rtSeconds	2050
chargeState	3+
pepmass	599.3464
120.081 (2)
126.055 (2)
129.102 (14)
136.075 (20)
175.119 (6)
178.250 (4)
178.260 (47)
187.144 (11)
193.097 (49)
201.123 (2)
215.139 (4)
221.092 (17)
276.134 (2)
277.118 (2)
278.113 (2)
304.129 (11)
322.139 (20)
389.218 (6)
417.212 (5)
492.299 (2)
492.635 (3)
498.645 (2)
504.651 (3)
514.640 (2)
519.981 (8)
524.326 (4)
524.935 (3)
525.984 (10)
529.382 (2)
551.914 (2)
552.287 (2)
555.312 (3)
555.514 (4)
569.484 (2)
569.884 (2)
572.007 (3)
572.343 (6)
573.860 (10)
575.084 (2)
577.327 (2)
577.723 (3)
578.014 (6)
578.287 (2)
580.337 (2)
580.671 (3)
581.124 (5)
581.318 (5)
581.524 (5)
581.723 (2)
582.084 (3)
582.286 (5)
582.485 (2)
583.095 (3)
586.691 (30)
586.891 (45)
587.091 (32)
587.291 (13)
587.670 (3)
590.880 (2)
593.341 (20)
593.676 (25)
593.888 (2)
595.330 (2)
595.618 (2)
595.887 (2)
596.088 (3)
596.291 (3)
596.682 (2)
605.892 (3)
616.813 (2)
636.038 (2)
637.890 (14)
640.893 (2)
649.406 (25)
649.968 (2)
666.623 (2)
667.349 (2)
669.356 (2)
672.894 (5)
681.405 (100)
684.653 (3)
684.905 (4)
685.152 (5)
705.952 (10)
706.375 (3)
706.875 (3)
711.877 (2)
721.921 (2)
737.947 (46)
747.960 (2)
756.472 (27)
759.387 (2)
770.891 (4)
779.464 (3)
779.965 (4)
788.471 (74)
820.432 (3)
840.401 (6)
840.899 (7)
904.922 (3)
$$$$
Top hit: GYTISQVRSM[+15.9949]KILKR
Posterior probability: 0.99
Not ruled out: none
Elemental formula: C78H138N24O22S; Calculated mass: 1795.0138 Da; Explained intensity: 60%; Cleavages seen: 9 of 14; From protein: Olfactomedin-like protein 3 (OLFML3, Q9NRN5); Observed mass: 1795.017 Da; Residues the ladder does not order: R8-K11, I12-K14
Ions assigned:
136.075: immonium Y
175.119: y1
187.144: int. TI-CO
193.097: a2
201.123: int. IS
215.139: int. TI
221.092: b2
304.129: b3-H2O
322.139: b3
389.218: int. M[+15.9949]KI
417.212: b4-H2O
492.299: y12(3+)
492.635: y12(3+) iso1
524.326: y8(2+)
525.984: y13(3+)
529.382: y4
573.860: y9(2+)
578.014: parent-CH4SO(3+)
580.337: y14(3+)
580.671: y14(3+) iso1
593.341: parent-H2O(3+)
593.676: parent-H2O(3+) iso1
605.892: y10-CH4SO(2+)
637.890: y10(2+)
649.406: y11-CH4SO(2+)
672.894: y11-NH3(2+)
681.405: y11(2+)
705.952: y12-CH4SO(2+)
737.947: y12(2+)
756.472: y13-CH4SO(2+)
779.464: y13-H2O(2+)
779.965: y13-NH3(2+)
788.471: y13(2+)

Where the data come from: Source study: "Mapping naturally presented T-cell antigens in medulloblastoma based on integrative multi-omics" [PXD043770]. Biological source: Homo sapiens. Recorded for this sample: material: brain tumor tissue; clinical group: medulloblastoma; extract: HLA class II immunoprecipitation (Tü39 and L243). Enzyme field: none; sample not digested. Instrument = Orbitrap Fusion Lumos; fragmentation = HCD.